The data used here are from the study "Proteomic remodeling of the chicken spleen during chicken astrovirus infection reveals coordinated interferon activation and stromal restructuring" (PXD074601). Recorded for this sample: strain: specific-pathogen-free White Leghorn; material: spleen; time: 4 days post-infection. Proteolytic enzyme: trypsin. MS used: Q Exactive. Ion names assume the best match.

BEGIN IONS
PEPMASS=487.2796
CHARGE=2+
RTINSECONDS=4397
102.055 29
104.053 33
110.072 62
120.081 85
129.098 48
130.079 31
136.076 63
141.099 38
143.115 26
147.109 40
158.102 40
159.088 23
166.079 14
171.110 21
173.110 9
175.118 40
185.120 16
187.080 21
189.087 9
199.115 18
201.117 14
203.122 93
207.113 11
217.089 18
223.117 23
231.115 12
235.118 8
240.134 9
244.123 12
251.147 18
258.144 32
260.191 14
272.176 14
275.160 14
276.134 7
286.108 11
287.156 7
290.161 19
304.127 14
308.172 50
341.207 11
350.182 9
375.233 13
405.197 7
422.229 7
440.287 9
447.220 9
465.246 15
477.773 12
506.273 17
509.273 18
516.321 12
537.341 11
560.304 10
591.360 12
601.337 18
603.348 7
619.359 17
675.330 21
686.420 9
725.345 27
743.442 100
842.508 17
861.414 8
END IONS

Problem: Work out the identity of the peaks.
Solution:
- y1+ +R, 175.118
- y4+ +LVE, 516.321
- y6+ +GI, 686.420
- y7+ +G, 743.442
- y8+ +V, 842.508
- b2+ +MV, 231.115
- a2+, 203.122
- E immonium, 102.055
- M immonium, 104.053

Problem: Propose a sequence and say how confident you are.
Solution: {"MVGGILVER": "very strong"}

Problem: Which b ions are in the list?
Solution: b2.

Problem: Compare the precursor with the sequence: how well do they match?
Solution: The theoretical m/z is 487.2786, which gives an error of +2.1 ppm.

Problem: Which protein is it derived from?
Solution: Prefoldin subunit 2 (LOC776719, A0A8V1AAC8), residues 71 to 79; the same sequence is also encoded elsewhere (other genes: 1).

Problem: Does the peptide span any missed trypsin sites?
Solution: None present.